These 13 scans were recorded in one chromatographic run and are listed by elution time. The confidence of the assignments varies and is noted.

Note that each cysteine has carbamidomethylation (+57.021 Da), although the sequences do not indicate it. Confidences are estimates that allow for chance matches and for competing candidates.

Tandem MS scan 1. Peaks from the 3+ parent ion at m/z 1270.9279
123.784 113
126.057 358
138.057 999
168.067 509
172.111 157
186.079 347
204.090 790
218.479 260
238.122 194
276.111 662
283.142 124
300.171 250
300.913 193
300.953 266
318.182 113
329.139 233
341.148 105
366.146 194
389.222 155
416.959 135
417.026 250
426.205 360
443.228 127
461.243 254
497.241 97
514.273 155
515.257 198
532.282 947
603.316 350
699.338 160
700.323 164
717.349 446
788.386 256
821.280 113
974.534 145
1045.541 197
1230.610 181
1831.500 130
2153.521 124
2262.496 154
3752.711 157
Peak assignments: none
Putative peptide: not identified

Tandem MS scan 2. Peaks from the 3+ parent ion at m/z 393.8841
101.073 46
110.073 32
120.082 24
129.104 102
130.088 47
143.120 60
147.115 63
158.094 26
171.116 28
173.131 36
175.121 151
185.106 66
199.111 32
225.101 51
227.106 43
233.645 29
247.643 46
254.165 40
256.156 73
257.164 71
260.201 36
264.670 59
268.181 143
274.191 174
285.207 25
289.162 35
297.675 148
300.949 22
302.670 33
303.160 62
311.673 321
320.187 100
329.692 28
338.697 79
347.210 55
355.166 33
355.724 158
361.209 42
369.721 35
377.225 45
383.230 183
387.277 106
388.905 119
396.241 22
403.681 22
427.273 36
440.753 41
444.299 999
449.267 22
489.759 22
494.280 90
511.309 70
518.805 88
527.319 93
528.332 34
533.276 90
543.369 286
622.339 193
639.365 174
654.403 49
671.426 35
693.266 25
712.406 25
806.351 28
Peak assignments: none
Putative peptide: not identified

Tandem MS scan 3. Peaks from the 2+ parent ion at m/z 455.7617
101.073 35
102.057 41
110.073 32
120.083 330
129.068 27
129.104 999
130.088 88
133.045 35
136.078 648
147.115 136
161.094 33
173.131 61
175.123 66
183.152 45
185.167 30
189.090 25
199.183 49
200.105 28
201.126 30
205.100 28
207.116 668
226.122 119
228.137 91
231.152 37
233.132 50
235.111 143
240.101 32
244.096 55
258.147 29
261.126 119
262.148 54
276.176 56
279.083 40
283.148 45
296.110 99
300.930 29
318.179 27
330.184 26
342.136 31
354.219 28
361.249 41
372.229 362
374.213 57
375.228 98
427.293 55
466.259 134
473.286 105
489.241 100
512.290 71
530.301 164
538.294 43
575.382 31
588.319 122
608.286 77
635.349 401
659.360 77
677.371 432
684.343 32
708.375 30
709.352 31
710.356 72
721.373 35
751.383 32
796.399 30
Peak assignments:
* 147.115 = y1 +K
* 375.228 = y3 +LD
* 538.294 = y4 +Y
* 635.349 = y5 +P
* 318.179 = y5^2
* 276.176 = b2 +FK
* 129.104 = y1-H2O
* 130.088 = y1-NH3
* 374.213 = PYL internal
* 489.241 = PYLD internal
* 120.083 = imm F
* 136.078 = imm Y
Putative peptide: FKPYLDK - long shot

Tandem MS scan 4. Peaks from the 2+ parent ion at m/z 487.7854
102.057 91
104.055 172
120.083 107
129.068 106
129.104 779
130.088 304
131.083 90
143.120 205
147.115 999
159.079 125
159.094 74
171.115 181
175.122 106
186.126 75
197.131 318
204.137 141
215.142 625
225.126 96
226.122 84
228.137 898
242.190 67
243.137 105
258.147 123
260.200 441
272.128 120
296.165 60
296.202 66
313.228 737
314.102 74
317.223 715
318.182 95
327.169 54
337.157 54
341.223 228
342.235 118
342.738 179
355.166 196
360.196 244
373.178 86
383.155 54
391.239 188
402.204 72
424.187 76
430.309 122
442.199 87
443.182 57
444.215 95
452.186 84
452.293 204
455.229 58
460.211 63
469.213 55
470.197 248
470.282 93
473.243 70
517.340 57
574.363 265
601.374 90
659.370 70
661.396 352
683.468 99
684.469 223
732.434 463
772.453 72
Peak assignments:
* 147.115 = y1 +K
* 260.200 = y2 +I
* 430.309 = y4 +AV
* 517.340 = y5 +S
* 574.363 = y6 +G
* 661.396 = y7 +S
* 732.434 = y8 +A
* 243.137 = b2 +EI
* 129.104 = y1-H2O
* 130.088 = y1-NH3
* 242.190 = y2-H2O
* 225.126 = b2-H2O
* 296.165 = b3-H2O
* 102.057 = a1
* 215.142 = a2
* 258.147 = SAV internal
Putative peptide: EIASGSAVIK - near certain
Matched intensity: 39%
Backbone bonds with an ion: 7 of 9

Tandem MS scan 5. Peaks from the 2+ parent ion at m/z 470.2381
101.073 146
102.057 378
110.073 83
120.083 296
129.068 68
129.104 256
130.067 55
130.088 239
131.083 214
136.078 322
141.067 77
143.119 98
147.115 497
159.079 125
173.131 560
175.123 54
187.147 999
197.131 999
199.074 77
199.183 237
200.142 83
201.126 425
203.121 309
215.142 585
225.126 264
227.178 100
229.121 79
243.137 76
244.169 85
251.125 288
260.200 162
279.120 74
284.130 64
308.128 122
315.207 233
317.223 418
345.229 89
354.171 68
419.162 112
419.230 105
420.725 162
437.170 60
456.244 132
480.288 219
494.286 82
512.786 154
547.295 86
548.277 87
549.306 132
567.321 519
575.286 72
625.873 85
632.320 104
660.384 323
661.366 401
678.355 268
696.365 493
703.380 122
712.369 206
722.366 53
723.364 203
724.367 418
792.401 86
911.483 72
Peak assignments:
* 147.115 = y1 +K
* 419.230 = y4 +SGQ
* 548.277 = y5 +E
* 661.366 = y6 +L
* 792.401 = y7 +M
* 279.120 = b2 +FM
* 129.104 = y1-H2O
* 130.088 = y1-NH3
* 251.125 = a2
* 101.073 = imm Q
* 102.057 = imm E
* 120.083 = imm F
Putative peptide: FMLESGQK - very likely
Matched intensity: 20%
Backbone bonds with an ion: 5 of 7

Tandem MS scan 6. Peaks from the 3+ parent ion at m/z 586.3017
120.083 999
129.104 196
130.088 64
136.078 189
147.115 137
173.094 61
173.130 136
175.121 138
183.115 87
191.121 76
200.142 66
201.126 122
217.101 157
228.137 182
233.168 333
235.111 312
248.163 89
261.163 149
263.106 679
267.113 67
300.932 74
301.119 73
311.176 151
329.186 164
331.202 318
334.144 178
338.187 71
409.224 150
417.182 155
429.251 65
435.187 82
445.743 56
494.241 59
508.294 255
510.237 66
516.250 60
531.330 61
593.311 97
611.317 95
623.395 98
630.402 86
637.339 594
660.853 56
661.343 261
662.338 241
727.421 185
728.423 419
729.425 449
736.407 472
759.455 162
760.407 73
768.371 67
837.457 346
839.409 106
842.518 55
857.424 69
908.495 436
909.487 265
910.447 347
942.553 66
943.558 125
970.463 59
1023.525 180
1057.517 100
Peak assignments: none
Putative peptide: unknown

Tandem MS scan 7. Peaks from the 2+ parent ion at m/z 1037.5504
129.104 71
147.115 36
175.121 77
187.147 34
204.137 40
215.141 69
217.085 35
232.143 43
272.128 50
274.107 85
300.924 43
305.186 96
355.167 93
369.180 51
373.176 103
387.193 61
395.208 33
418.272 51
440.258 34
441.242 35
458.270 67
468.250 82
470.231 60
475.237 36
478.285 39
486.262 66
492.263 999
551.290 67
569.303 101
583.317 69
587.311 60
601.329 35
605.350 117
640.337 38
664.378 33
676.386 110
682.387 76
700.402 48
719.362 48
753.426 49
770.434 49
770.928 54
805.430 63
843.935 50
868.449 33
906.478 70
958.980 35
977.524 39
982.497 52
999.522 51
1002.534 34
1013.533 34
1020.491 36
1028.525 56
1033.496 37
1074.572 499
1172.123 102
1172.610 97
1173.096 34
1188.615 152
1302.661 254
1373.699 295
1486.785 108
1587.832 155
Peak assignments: none
Putative peptide: no confident match

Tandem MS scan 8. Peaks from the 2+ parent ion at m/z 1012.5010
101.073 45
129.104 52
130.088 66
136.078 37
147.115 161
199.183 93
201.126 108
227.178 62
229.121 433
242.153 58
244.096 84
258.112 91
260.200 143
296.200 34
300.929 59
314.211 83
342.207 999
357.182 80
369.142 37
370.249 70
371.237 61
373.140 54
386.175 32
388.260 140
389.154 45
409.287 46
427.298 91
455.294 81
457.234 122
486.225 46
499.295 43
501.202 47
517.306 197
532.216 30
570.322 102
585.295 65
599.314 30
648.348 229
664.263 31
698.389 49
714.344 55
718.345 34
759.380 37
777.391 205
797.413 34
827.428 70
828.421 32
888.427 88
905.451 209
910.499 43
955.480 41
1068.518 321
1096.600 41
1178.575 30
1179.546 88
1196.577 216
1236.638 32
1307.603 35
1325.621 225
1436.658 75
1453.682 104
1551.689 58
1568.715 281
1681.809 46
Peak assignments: none
Putative peptide: not identified

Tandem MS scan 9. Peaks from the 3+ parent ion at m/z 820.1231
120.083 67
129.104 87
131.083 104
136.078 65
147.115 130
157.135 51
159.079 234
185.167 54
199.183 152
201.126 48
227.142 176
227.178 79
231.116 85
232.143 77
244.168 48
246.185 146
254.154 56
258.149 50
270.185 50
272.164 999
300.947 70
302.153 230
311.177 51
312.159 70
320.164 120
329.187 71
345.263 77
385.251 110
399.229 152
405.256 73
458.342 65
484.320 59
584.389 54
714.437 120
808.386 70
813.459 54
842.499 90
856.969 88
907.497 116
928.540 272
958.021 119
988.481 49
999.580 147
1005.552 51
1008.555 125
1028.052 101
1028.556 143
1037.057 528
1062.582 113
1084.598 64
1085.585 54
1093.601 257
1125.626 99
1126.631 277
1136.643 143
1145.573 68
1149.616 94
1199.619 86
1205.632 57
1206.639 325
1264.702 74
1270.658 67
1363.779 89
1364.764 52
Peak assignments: none
Putative peptide: not identified

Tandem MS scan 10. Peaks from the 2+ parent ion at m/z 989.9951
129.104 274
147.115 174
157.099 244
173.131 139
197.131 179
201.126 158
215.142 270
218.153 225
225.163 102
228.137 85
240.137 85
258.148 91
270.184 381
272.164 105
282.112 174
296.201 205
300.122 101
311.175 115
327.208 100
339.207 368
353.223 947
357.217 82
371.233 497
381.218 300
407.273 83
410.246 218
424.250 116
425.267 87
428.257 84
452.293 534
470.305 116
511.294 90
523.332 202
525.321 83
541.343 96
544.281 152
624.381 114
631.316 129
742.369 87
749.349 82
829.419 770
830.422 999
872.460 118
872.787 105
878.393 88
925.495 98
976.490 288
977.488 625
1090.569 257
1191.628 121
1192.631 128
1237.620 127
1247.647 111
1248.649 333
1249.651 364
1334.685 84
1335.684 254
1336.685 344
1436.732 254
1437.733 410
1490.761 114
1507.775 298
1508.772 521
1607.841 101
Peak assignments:
* 147.115 = y1 +K
* 218.153 = y2 +A
* 749.349 = y9
* 878.393 = y10 +E
* 1237.620 = y13 +FIV
* 300.122 = b3 +DPS
* 742.369 = b7
* 129.104 = y1-H2O
* 201.126 = y2-NH3
* 282.112 = b3-H2O
Putative peptide: DPSISEIFIVEGDSAGGSAK - likely
Probably co-isolated: GVLTVATSGTLFPTSYYAK, 2+, precursor 988.54. Ions: b2 157.099, b3 270.184, b4 371.233, y3 381.218, b5 470.305, b6 541.343, y4 544.281, y5 631.316, y7 829.419, y8 976.490, y11 1247.647, y12 1334.685

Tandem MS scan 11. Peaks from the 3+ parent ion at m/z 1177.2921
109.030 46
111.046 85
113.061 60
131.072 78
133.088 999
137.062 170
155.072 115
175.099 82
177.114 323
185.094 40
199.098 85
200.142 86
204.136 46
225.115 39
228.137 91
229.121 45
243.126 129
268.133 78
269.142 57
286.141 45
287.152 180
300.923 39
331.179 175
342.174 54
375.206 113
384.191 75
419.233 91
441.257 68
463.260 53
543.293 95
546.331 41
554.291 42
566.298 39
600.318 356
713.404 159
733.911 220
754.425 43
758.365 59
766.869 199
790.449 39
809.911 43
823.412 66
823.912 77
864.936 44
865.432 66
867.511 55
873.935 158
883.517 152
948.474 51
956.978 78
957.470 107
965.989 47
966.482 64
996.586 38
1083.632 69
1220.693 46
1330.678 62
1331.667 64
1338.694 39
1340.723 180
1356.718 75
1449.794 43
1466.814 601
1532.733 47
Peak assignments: none
Putative peptide: unknown

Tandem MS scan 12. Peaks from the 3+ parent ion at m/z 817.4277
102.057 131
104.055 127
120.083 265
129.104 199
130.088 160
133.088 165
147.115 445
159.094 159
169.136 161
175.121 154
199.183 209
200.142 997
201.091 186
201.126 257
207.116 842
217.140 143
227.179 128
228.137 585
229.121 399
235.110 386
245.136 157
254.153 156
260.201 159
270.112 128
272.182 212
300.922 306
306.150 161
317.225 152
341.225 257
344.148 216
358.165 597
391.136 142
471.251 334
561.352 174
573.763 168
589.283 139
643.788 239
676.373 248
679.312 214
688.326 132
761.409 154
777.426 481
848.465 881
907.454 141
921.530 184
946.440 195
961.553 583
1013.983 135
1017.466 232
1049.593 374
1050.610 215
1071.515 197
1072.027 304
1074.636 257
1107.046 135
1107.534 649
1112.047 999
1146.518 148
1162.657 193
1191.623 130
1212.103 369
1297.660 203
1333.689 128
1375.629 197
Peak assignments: none
Putative peptide: no confident match

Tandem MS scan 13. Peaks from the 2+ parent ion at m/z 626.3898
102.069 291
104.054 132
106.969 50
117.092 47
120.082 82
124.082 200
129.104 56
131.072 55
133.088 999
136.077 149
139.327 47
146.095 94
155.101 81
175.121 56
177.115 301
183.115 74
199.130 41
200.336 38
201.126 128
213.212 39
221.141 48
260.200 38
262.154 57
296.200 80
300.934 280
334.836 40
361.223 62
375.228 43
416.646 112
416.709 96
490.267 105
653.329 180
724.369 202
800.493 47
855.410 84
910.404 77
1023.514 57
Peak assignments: none
Putative peptide: unassigned

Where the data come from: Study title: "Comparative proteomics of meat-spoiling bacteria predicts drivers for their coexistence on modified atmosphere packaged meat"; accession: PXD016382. Sample details: material: bacterial cells; medium: meat simulation medium; time: exponential growth phase. Peptides were generated by digestion with trypsin. Data were collected with HCD fragmentation on Q Exactive HF-X.